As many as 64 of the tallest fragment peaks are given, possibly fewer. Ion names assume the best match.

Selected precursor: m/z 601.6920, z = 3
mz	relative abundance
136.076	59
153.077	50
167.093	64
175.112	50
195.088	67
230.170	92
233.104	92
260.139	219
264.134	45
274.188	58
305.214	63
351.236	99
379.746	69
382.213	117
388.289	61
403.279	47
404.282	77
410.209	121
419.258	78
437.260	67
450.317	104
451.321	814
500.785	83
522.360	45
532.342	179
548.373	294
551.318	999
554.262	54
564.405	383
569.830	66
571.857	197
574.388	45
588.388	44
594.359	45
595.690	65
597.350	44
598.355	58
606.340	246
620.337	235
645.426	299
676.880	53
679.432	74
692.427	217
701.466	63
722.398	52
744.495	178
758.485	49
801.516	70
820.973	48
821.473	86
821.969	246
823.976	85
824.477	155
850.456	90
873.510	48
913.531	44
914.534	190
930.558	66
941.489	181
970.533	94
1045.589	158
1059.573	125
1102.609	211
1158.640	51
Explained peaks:
451.32	y1 +K(tmtpro)
564.41	y2 +I
701.47	y3 +H
351.24	y3++
758.49	y4 +G
379.75	y4++
873.51	y5 +D
437.26	y5++
1059.57	y7 +GE
1158.64	y8 +V
419.26	b1 +(tmtpro)-N
532.34	b2 +L
645.43	b3 +L
744.50	b4 +V
801.52	b5 +G
930.56	b6 +E
1045.59	b7 +D
1102.61	b8 +G
620.34	b9++ +H
676.88	b10++ +I
913.53	b6-NH3
595.69	p-H2O+++
167.09	int. GH-CO
195.09	int. GH
305.21	cleaved tag
Potential peptides:
1. (tmtpro)-NLLVGEDGHIK(tmtpro) [0.99]
Modifications: a TMTpro tag on the N-terminus and a TMTpro tag on K11
Error: -0.3 ppm
Protein: Calcium/calmodulin-dependent protein kinase kinase 2 (Camkk2, Q8C078)
Species: Mus musculus
Precursor neutral mass: 1802.054 Da
Cleavage: one end was not made by the enzyme

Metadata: Sampled organism(s): Mus musculus. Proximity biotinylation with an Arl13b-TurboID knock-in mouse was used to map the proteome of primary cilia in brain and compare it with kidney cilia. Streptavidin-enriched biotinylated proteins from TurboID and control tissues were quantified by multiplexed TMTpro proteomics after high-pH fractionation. Recorded for this sample: extract: streptavidin-enriched biotinylated proteins; fraction: fraction 6. Peptides were produced with trypsin as the protease. Peptide fragmentation: HCD.